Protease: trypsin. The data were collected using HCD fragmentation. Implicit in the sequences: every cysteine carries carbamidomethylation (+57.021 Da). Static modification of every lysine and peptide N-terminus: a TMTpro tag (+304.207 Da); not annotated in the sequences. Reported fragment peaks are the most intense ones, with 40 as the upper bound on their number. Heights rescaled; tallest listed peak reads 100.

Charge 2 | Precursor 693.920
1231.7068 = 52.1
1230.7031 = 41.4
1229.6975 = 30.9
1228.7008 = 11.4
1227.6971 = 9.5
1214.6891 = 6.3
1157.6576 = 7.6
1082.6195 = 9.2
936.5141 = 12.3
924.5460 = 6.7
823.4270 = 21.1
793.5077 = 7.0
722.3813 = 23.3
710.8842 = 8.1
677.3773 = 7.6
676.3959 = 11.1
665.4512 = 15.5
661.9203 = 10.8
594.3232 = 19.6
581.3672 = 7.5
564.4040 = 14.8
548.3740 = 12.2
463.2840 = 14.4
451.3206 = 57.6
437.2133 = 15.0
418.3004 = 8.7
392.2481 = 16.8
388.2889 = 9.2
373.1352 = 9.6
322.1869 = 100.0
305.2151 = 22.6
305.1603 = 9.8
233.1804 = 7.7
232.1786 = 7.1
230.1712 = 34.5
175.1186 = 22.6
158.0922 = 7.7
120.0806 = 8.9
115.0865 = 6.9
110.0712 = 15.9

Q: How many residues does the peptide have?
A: Residues: 7.

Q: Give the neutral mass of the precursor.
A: By the relation M = (m/z − 1.00728) × 2, M is 1385.825 Da.

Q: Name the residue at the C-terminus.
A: K, that is, lysine.

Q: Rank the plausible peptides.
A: SAMQTLK
Assignment confidence: 99%

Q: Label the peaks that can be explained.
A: 305.2151 tag ion, 392.2481 b_1, 451.3206 y_1, 463.2840 b_2, 564.4040 y_2, 594.3232 b_3, 665.4512 y_3, 722.3813 b_4, 793.5077 y_4, 823.4270 b_5, 924.5460 y_5, 936.5141 b_6

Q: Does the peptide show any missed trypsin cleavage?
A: None present.